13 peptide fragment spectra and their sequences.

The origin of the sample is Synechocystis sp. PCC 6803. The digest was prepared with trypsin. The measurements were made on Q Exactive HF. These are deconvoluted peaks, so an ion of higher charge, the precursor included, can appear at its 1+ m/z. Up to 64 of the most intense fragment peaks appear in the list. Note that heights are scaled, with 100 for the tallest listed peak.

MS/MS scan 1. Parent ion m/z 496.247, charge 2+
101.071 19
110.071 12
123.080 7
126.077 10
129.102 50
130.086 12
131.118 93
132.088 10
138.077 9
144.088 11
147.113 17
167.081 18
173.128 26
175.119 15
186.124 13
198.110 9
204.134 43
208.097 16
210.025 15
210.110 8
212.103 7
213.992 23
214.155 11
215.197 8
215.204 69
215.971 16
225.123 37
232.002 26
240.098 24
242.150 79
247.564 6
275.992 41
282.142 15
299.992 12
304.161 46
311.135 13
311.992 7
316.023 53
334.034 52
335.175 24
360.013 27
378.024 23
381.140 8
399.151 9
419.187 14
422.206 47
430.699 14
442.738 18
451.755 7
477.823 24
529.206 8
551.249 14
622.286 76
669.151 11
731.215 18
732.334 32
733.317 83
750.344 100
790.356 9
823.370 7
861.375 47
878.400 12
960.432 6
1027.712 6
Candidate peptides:
1) IQQAESMGK - almost certain, 99%
Monoisotopic mass: 990.4804 Da
Matched intensity: 45%
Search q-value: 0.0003
Source protein: Small ribosomal subunit protein bS1B (rps1b, P74142)
Annotation: 750.34 y(7), 733.32 y(7)-NH3, 242.15 b(2), 622.29 y(6), 129.10 y(1)-H2O, 422.21 y(4), 861.38 y(8)-NH3, 204.13 y(2), 225.12 b(2)-NH3, 732.33 y(7)-H2O, 335.18 y(3), 101.07 imm Q, 147.11 y(1), 551.25 y(5), 430.70 y(8)-H2O²⁺, 186.12 y(2)-H2O, 130.09 y(1)-NH3, 878.40 y(8), 214.16 a(2)

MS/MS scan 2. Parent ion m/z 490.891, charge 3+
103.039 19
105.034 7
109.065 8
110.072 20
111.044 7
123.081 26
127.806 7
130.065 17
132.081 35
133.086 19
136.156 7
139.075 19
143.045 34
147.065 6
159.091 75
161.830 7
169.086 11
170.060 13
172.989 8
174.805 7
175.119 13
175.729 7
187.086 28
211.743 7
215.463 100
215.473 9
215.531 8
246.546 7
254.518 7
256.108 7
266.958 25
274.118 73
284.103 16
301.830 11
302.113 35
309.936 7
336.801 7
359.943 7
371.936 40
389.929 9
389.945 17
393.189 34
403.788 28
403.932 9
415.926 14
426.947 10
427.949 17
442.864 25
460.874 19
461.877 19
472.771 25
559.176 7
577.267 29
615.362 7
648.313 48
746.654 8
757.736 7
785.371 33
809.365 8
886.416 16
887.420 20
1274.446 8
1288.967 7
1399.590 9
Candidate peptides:
1) DWWPTHC[Carbamidomethyl]EALR - almost certain, 99%
Monoisotopic mass: 1469.6510 Da
Matched intensity: 30%
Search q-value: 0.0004
Source protein: Slr1852 protein (slr1852, P73603)
Annotation: 159.09 imm W, 274.12 a(2), 648.31 y(5), 302.11 b(2), 393.19 y(6)²⁺, 785.37 y(6), 110.07 imm H, 284.10 b(2)-H2O, 886.42 y(7), 175.12 y(1)

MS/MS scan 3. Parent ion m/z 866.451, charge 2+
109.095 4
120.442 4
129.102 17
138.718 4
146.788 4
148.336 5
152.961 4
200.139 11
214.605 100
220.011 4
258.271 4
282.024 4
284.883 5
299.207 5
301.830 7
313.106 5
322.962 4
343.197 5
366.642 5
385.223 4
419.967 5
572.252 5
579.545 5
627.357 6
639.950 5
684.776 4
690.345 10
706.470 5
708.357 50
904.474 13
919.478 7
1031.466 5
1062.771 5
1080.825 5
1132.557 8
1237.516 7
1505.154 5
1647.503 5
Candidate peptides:
1) AKVSVDNNPVPTSFEK - highly likely, 90%
Monoisotopic mass: 1730.8839 Da
Matched intensity: 31%
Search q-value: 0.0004
Source protein: Photosystem I P700 chlorophyll a apoprotein A1 (psaA, P29254)
Annotation: 708.36 y(6), 129.10 y(1)-H2O, 904.47 y(8), 200.14 b(2), 690.35 y(6)-H2O, 1132.56 y(10), 299.21 b(3)

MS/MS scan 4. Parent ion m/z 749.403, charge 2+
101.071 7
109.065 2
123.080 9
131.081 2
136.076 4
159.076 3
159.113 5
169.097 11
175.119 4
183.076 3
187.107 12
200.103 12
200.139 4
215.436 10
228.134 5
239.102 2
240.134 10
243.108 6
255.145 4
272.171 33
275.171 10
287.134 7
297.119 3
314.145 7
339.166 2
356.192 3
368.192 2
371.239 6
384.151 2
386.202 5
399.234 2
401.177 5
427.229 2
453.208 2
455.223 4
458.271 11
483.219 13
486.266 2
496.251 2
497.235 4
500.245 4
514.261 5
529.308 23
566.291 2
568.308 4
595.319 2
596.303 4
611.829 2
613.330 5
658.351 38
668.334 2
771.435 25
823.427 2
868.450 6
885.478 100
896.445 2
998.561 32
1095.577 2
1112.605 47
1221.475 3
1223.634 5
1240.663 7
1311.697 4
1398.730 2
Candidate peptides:
1) VSAQNINIEASVPR - almost certain, 99%
Monoisotopic mass: 1496.7947 Da
Matched intensity: 86%
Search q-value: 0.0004
Source protein: Phycobilisome rod-core linker polypeptide CpcG (cpcG, P73093)
Annotation: 885.48 y(8), 1112.61 y(10), 658.35 y(6), 272.17 y(2), 998.56 y(9), 771.44 y(7), 529.31 y(5), 483.22 b(5)-NH3, 187.11 b(2), 200.10 internal AQ, 458.27 y(4), 169.10 b(2)-H2O, 240.13 b(3)-H2O, 101.07 imm Q, 287.13 internal SAQ, 1240.66 y(11), 314.15 internal AQN, 371.24 y(3), 868.45 y(8)-NH3, 243.11 internal QN, 386.20 b(4), 228.13 internal NI, 159.11 a(2), 613.33 b(6), 401.18 internal SAQN, 1223.63 y(11)-NH3, 1311.70 y(12), 500.25 b(5), 200.14 internal NI-CO, 255.15 y(2)-NH3, 175.12 y(1), 596.30 b(6)-NH3, 159.08 internal SA, 356.19 internal QNI, 611.83 y(11)-H2O²⁺, 368.19 b(4)-H2O, 1095.58 y(10)-NH3, 1398.73 y(13), 427.23 internal AQNI, 823.43 b(8)-NH3, 595.32 b(6)-H2O, 131.08 internal SA-CO

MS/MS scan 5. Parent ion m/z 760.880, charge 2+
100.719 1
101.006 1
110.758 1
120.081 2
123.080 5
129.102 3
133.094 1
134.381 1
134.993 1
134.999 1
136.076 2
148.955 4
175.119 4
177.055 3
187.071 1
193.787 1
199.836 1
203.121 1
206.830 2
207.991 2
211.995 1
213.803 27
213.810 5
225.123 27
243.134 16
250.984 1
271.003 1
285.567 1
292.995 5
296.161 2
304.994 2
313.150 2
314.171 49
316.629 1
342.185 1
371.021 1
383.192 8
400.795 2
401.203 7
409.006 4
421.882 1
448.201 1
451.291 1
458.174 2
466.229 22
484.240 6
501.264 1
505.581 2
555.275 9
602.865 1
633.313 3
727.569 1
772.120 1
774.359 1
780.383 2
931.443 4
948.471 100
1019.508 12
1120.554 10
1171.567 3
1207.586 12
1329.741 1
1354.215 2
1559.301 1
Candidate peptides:
1) [Acetyl]-TVASTAPAFC[Carbamidomethyl]QGIR - almost certain, 99%
Monoisotopic mass: 1519.7453 Da
Matched intensity: 72%
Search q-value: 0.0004
Source protein: Sll0529 protein (sll0529, Q55517)
Annotation: 948.47 y(8), 314.17 b(3), 225.12 b(2)-H2O, 466.23 y(8)-NH3²⁺, 243.13 b(2), 1019.51 y(9), 1207.59 y(11), 1120.55 y(10), 555.28 b(6)-H2O, 383.19 b(4)-H2O, 401.20 b(4), 484.24 b(5)-H2O, 175.12 y(1), 931.44 y(8)-NH3, 633.31 y(5), 120.08 imm F, 780.38 y(6), 296.16 b(3)-H2O

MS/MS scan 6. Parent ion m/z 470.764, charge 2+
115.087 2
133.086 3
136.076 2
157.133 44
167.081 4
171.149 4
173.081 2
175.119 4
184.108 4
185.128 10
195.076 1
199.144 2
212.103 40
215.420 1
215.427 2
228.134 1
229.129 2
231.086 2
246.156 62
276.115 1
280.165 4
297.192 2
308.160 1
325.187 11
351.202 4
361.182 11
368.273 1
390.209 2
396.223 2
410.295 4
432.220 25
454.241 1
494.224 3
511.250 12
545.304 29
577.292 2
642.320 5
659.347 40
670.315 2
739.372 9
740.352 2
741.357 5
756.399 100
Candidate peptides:
1) ALPNIADAR - almost certain, 99%
Monoisotopic mass: 939.5138 Da
Matched intensity: 88%
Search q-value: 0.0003
Source protein: Large ribosomal subunit protein uL29 (rpmC, P73312)
Annotation: 756.40 y(7), 246.16 y(2), 157.13 a(2), 659.35 y(6), 212.10 internal PN, 545.30 y(5), 432.22 y(4), 511.25 internal PNIAD, 361.18 y(3), 325.19 internal LPN, 185.13 b(2), 739.37 y(7)-NH3, 642.32 y(6)-NH3, 184.11 internal PN-CO, 175.12 y(1), 396.22 b(4), 229.13 y(2)-NH3, 228.13 internal NI

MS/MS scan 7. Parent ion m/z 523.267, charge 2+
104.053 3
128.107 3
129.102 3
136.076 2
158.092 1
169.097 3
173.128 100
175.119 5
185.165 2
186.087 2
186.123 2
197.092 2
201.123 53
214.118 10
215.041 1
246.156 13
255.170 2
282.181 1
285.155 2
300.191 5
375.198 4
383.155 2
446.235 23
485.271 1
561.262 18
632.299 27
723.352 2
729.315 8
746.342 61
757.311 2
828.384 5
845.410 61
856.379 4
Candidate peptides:
1) SIVNADAEAR - almost certain, 99%
Monoisotopic mass: 1044.5200 Da
Matched intensity: 93%
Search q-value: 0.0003
Source protein: Allophycocyanin alpha chain (apcA, Q01951)
Annotation: 173.13 a(2), 746.34 y(7), 845.41 y(8), 201.12 b(2), 632.30 y(6), 446.24 y(4), 561.26 y(5), 246.16 y(2), 214.12 internal VN, 729.32 y(7)-NH3, 828.38 y(8)-NH3, 175.12 y(1), 300.19 b(3), 375.20 y(3), 285.16 internal VNA, 186.09 internal NA, 186.12 internal VN-CO, 158.09 y(1)-NH3, 282.18 b(3)-H2O, 485.27 b(5)

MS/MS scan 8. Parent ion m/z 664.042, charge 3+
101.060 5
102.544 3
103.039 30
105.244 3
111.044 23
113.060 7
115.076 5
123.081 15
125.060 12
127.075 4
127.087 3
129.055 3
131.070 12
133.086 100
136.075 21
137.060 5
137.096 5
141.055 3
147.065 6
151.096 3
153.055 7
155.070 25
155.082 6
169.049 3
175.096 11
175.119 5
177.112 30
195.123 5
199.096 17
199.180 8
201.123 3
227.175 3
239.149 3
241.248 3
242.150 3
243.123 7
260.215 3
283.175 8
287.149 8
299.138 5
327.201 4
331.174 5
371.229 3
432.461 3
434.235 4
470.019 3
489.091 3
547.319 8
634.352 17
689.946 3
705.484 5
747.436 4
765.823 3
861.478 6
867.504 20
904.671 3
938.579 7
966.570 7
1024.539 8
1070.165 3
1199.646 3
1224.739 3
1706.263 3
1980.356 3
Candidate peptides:
1) ILVRPSSNVYNLSLTASR - almost certain, 99%
Monoisotopic mass: 1989.1007 Da
Matched intensity: 21%
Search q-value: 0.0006
Source protein: Iron uptake protein A2 (futA2, Q55835)
Annotation: 136.08 imm Y, 867.50 b(8), 634.35 y(6), 547.32 y(5), 1024.54 y(9), 199.18 a(2), 938.58 a(9), 966.57 b(9), 861.48 y(8), 175.12 y(1), 747.44 y(7), 434.24 y(4), 227.18 b(2)

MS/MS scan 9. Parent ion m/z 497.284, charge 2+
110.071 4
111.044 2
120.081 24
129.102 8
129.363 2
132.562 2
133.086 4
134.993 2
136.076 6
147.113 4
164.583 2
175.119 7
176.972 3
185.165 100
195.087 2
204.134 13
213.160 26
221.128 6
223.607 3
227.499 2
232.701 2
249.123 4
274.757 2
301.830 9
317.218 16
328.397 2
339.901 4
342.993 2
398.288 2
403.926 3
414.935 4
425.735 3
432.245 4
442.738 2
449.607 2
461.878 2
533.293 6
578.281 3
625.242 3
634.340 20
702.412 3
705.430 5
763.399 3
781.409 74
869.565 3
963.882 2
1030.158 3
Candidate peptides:
1) LVFTTDLGK - almost certain, 99%
Monoisotopic mass: 992.5542 Da
Matched intensity: 75%
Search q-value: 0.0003
Source protein: UDP-glucose 6-dehydrogenase (slr1299, P72834)
Annotation: 185.17 a(2), 781.41 y(7), 213.16 b(2), 120.08 imm F, 634.34 y(6), 317.22 y(3), 204.13 y(2), 129.10 y(1)-H2O, 533.29 y(5), 221.13 internal FT-CO, 147.11 y(1), 249.12 internal FT, 432.25 y(4), 763.40 y(7)-H2O

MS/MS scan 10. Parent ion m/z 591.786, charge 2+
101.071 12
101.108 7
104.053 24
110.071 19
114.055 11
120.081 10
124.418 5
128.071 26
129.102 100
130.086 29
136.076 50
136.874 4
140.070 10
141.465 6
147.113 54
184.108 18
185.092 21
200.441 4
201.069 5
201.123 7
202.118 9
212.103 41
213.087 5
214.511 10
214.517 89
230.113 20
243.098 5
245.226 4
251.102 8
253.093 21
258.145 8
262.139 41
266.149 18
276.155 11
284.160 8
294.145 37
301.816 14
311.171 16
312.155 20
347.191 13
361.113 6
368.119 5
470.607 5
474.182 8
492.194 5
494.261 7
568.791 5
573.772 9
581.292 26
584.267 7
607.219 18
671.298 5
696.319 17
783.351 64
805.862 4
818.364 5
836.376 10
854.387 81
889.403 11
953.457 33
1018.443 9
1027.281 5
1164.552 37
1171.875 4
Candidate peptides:
1) QTVASDSFAEK - almost certain, 99%
Monoisotopic mass: 1181.5564 Da
Matched intensity: 53%
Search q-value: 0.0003
Source protein: Ferredoxin-dependent glutamate synthase 2 (gltS, P55038)
Annotation: 129.10 y(1)-H2O, 854.39 y(8), 783.35 y(7), 147.11 y(1), 212.10 b(2)-H2O, 953.46 y(9), 130.09 y(1)-NH3, 581.29 y(5), 312.16 b(3)-NH3, 230.11 b(2), 696.32 y(6), 311.17 b(3)-H2O, 347.19 y(3), 101.07 a(1), 889.40 b(9)-H2O, 276.16 y(2), 836.38 b(8), 120.08 imm F, 202.12 a(2), 1018.44 b(10)-H2O, 258.15 y(2)-H2O, 494.26 y(4), 101.11 imm K, 584.27 b(6)-H2O, 201.12 internal TV, 671.30 b(7)-H2O, 818.36 b(8)-H2O, 213.09 b(2)-NH3

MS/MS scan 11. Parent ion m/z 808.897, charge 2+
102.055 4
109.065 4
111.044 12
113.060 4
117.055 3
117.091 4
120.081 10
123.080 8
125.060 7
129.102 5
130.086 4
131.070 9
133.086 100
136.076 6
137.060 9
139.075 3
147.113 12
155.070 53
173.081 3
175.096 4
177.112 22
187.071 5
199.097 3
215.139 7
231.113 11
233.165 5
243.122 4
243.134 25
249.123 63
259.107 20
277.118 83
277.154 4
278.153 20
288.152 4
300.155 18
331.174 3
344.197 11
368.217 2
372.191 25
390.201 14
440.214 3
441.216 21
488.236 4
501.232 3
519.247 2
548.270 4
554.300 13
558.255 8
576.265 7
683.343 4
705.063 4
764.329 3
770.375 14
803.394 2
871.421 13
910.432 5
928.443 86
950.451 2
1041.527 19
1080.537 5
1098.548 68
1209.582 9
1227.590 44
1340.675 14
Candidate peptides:
1) EFIEGLGTSELYMK - almost certain, 99%
Monoisotopic mass: 1615.7804 Da
Matched intensity: 68%
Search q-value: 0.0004
Source protein: Phycobiliprotein ApcE (apcE, Q55544)
Annotation: 928.44 y(8), 277.12 b(2), 1098.55 y(10), 249.12 a(2), 1227.59 y(11), 243.13 internal IE, 372.19 b(3)-H2O, 441.22 y(3), 259.11 b(2)-H2O, 278.15 y(2), 1041.53 y(9), 300.16 internal IEG, 770.38 y(6), 390.20 b(3), 1340.68 y(12), 554.30 y(4), 871.42 y(7), 147.11 y(1), 120.08 imm F, 1209.58 y(11)-H2O, 558.26 b(5)-H2O, 576.27 b(5), 215.14 internal IE-CO, 136.08 imm Y, 910.43 y(8)-H2O, 187.07 internal EG, 1080.54 y(10)-H2O, 129.10 y(1)-H2O, 102.06 a(1), 548.27 a(5), 683.34 y(5), 130.09 y(1)-NH3, 277.15 internal LY, 501.23 b(4)-H2O, 519.25 b(4)

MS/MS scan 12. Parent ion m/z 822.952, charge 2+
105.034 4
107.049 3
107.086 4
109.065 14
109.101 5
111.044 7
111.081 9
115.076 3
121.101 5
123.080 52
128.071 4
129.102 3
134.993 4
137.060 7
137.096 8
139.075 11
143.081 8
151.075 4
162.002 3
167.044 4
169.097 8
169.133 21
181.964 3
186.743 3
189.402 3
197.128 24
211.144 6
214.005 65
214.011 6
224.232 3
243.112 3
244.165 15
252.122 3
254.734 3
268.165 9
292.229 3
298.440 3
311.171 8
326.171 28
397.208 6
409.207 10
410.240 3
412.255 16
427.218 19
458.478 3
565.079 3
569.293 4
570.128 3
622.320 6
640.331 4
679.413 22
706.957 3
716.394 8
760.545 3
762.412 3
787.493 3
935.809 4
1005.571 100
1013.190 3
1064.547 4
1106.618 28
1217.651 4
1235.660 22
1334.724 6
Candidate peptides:
1) AAAPVETPASAPVAPAPK - almost certain, 99%
Monoisotopic mass: 1643.8883 Da
Matched intensity: 47%
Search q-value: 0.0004
Source protein: Sll1873 protein (sll1873, P74135)
Annotation: 1005.57 y(11), 326.17 internal PVE, 1106.62 y(12), 1235.66 y(13), 679.41 y(7), 427.22 internal PVET, 412.26 y(4), 244.17 y(2), 268.17 internal APV, 143.08 b(2), 311.17 b(4), 716.39 y(15)²⁺, 1334.72 y(14), 622.32 b(7)-H2O, 397.21 internal APVE, 1217.65 y(13)-H2O, 640.33 b(7), 129.10 y(1)-H2O, 410.24 b(5)

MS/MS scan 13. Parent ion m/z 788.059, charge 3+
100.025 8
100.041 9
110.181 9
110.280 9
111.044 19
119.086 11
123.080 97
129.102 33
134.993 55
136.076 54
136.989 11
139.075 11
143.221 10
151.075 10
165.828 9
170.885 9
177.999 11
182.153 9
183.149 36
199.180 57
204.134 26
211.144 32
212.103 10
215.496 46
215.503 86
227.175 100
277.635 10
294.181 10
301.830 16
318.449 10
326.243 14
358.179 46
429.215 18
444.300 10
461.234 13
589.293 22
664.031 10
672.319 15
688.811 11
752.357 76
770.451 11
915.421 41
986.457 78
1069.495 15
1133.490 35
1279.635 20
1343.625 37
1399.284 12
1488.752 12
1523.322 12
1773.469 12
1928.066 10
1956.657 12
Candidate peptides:
1) LLVYTEQTAPLM[Oxidation]AYYQEQGK - almost certain, 99%
Monoisotopic mass: 2361.1562 Da
Matched intensity: 56%
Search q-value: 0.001
Source protein: Adenylate kinase 1 (adk1, P73302)
Annotation: 227.18 b(2), 986.46 y(8), 752.36 y(6), 199.18 a(2), 136.08 imm Y, 358.18 internal PLM[Oxidation], 915.42 y(7), 1343.63 y(11), 183.15 internal PL-CO, 1133.49 y(9), 129.10 y(1)-H2O, 211.14 internal PL, 204.13 y(2), 589.29 y(5), 1279.64 y(11)-CH4SO, 429.22 internal APLM[Oxidation], 1069.50 y(9)-CH4SO, 672.32 y(11)²⁺, 326.24 b(3), 461.23 y(4)